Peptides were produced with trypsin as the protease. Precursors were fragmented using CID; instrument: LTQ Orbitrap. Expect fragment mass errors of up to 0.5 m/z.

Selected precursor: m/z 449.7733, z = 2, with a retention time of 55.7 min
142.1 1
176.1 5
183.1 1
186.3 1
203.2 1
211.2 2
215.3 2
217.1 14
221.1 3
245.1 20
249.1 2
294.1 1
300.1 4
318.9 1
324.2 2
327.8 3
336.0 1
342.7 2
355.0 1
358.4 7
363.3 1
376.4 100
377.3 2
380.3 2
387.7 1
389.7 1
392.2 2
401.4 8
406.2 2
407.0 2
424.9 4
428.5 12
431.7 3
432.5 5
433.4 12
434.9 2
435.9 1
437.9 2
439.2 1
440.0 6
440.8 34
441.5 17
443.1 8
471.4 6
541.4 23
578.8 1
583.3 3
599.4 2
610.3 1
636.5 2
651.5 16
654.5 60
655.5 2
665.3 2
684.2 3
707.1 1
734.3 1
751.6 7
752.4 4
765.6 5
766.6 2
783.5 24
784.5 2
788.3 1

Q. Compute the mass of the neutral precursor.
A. 897.532 Da, calculated as (m/z − 1.00728) × 2.

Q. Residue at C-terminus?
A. It is proline (P).

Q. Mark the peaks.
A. 217.1 -> a2+, 245.1 -> b2+, 300.1 -> y3+, 327.8 -> y6++, 358.4 -> b3+, 376.4 -> y7++, 428.5 -> y4+, 440.8 -> p-H2O++, 471.4 -> b4+, 541.4 -> y5+, 654.5 -> y6+, 655.5 -> y6+ iso1, 751.6 -> y7+, 765.6 -> b7-H2O+, 783.5 -> b7+, 784.5 -> b7+ iso1

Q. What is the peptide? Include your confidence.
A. {"FPLLKPSP": "confident"}

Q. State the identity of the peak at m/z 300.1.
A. m/z 300.1 is due to y3+, that is, the last 3 residues (PSP), charge 1+.

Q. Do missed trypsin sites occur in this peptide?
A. Zero missed sites.

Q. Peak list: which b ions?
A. b2, b3, b4 and b7.

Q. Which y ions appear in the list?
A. y3, y4, y5, y6 and y7.